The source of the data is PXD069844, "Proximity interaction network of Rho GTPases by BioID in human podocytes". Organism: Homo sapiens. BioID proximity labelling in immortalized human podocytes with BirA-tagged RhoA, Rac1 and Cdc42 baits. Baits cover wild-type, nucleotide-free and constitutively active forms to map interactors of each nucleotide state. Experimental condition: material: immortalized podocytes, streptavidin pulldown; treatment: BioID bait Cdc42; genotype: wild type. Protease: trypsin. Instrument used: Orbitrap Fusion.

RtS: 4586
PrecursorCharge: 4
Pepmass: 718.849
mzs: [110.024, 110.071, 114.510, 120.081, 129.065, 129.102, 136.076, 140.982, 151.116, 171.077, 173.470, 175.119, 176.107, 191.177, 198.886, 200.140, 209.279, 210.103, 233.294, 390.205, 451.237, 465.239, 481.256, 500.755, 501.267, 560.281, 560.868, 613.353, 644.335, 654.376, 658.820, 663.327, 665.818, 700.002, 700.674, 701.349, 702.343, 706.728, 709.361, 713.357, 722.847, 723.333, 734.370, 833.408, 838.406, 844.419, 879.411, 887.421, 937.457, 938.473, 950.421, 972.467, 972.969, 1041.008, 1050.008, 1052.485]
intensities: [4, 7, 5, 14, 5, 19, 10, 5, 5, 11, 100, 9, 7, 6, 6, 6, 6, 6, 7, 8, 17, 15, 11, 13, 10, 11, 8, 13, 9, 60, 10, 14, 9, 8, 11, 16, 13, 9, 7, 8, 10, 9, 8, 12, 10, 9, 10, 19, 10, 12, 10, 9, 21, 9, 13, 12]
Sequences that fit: not identified
Measured neutral mass: 2871.367 Da